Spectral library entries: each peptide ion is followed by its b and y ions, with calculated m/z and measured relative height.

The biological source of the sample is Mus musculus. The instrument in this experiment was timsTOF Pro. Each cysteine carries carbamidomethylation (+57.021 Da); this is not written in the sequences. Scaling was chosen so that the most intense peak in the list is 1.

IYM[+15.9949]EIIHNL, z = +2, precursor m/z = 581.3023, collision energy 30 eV
• 383.204 : 0.570 "y3"
• 424.190 : 0.772 "b3"
• 496.288 : 0.607 "y4"
• 553.233 : 1.000 "b4"
• 609.372 : 0.848 "y5"
• 666.317 : 0.722 "b5"
• 738.414 : 0.583 "y6"
• 885.450 : 0.861 "y7"
• 916.460 : 0.607 "b7"
• 1048.513 : 0.886 "y8"

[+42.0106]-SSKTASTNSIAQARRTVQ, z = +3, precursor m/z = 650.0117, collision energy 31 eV
• 345.177 : 0.447 "b3"
• 410.196 : 0.126 "b8 2+"
• 446.225 : 0.342 "b4"
• 503.294 : 0.251 "y4"
• 510.254 : 0.347 "b10 2+"
• 517.262 : 0.246 "b5"
• 565.325 : 0.467 "y10 2+"
• 604.294 : 0.276 "b6"
• 622.347 : 0.392 "y11 2+"
• 672.871 : 0.397 "y12 2+"
• 716.387 : 0.492 "y13 2+"
• 730.432 : 0.302 "y6"
• 751.905 : 0.784 "y14 2+"
• 802.429 : 1.000 "y15 2+"
• 819.384 : 0.050 "b8"
• 866.477 : 0.658 "y16 2+"
• 906.416 : 0.191 "b9"
• 909.993 : 0.101 "y17 2+"

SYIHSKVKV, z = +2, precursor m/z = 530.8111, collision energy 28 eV
• 345.250 : 0.078 "y3"
• 364.187 : 0.252 "b3"
• 473.345 : 0.144 "y4"
• 501.246 : 0.319 "b4"
• 560.377 : 1.000 "y5"
• 588.278 : 0.263 "b5"
• 697.436 : 0.889 "y6"
• 716.373 : 0.237 "b6"
• 810.520 : 0.648 "y7"
• 815.441 : 0.311 "b7"
• 943.536 : 0.167 "b8"

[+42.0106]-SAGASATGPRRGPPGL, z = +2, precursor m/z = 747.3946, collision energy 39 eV
• 329.146 : 0.931 "b4"
• 383.229 : 0.139 "y4"
• 416.178 : 0.792 "b5"
• 487.215 : 0.972 "b6"
• 588.262 : 0.819 "b7"
• 596.352 : 0.569 "y6"
• 849.505 : 0.153 "y8"
• 898.438 : 1.000 "b10"
• 1054.539 : 0.792 "b11"
• 1078.612 : 0.569 "y11"

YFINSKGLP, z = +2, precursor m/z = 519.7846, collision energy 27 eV
• 311.139 : 0.421 "b2"
• 414.271 : 0.421 "y4"
• 424.223 : 0.476 "b3"
• 501.303 : 0.341 "y5"
• 538.266 : 0.556 "b4"
• 615.346 : 0.563 "y6"
• 625.298 : 0.532 "b5"
• 728.430 : 1.000 "y7"
• 810.414 : 0.365 "b7"
• 875.499 : 0.421 "y8"
• 923.499 : 0.587 "b8"

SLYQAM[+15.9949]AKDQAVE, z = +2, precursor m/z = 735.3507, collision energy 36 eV
• 318.166 : 0.517 "y3"
• 364.187 : 0.695 "b3"
• 446.225 : 0.441 "y4"
• 492.245 : 1.000 "b4"
• 561.251 : 0.466 "y5"
• 563.282 : 0.788 "b5"
• 689.346 : 0.458 "y6"
• 710.318 : 0.610 "b6"
• 760.384 : 0.720 "y7"
• 781.355 : 0.102 "b7"
• 907.419 : 0.534 "y8"
• 909.450 : 0.559 "b8"
• 978.456 : 0.661 "y9"
• 1024.477 : 0.754 "b9"

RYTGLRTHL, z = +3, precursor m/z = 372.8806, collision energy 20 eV
• 320.172 : 0.179 "b2"
• 320.200 : 0.179 "y5 2+"
• 348.711 : 0.230 "y6 2+"
• 370.208 : 0.263 "y3"
• 374.217 : 0.395 "b6 2+"
• 421.219 : 0.191 "b3"
• 424.741 : 0.407 "b7 2+"
• 478.241 : 0.318 "b4"
• 480.767 : 0.199 "y8 2+"
• 493.270 : 1.000 "b8 2+"
• 526.310 : 0.194 "y4"
• 591.325 : 0.153 "b5"
• 639.394 : 0.251 "y5"
• 696.415 : 0.177 "y6"
• 797.463 : 0.057 "y7"
• 848.474 : 0.093 "b7"
• 960.526 : 0.129 "y8"